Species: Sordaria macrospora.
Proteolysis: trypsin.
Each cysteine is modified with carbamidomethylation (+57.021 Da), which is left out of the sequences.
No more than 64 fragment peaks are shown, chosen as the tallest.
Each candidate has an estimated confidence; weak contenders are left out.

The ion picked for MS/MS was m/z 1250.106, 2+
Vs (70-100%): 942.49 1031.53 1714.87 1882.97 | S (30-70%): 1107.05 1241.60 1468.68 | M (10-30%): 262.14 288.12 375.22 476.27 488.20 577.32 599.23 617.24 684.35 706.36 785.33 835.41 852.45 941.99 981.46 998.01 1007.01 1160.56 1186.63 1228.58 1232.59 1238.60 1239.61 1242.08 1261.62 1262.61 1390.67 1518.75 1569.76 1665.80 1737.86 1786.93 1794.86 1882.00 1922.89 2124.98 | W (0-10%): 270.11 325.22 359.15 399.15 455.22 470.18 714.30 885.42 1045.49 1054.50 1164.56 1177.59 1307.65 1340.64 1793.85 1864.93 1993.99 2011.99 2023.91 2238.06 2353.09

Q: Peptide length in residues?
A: 23 residues.

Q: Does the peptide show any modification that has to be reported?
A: No reportable modification.

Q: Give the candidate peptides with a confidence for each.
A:
* ATDAEEPAPVKETEPVEETTLDK (99%)

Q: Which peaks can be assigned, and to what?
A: 262.14 y2, 375.22 y3, 476.27 y4, 577.32 y5, 706.36 y6, 835.41 y7, 1031.53 y9, 1160.56 y10, 1261.62 y11, 1390.67 y12, 1518.75 y13, 1714.87 y15, 1882.97 y17, 941.99 y17(2+), 2011.99 y18, 288.12 b3, 359.15 b4, 488.20 b5, 617.24 b6, 714.30 b7, 785.33 b8, 981.46 b10, 1238.60 b12, 1468.68 b14, 1793.85 b17, 1922.89 b18, 2023.91 b19, 2124.98 b20, 2238.06 b21, 2353.09 b22, 1864.93 y17-H2O, 1993.99 y18-H2O, 998.01 y18-NH3(2+), 270.11 b3-H2O, 470.18 b5-H2O, 599.23 b6-H2O, 1054.50 b20-NH3(2+), 1241.60 precursor-NH3(2+), 325.22 PVK internal, 455.22 EPVE internal, 684.35 PVKETE internal, 1794.86 b17 iso1